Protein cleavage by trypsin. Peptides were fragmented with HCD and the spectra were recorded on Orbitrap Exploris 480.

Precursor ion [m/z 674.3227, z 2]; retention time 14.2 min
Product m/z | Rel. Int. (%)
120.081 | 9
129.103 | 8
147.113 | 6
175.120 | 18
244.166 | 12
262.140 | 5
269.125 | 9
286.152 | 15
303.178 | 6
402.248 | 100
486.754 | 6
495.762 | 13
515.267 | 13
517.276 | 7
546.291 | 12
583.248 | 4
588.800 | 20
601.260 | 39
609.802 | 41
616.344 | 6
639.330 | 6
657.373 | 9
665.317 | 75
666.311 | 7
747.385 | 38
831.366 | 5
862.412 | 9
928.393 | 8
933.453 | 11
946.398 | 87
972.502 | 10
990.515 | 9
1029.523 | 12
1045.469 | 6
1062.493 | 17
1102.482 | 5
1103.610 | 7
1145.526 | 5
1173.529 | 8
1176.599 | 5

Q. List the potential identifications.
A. EREADMVDVGAR (prob. 0.99)

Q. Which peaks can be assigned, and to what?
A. 175.120 = y(1)+; 303.178 = y(3)+; 402.248 = y(4)+; 517.276 = y(5)+; 616.344 = y(6)+; 747.385 = y(7)+; 862.412 = y(8)+; 933.453 = y(9)+; 1062.493 = y(10)+; 609.802 = y(11)++; 286.152 = b(2)+; 601.260 = b(5)+; 831.366 = b(7)+; 946.398 = b(8)+; 1045.469 = b(9)+; 1102.482 = b(10)+; 1173.529 = b(11)+; 269.125 = b(2)-NH3+; 583.248 = b(5)-H2O+; 928.393 = b(8)-H2O+; 1145.526 = a(11)+; 665.317 = precursor-H2O++

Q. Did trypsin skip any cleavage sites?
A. 1: after R2.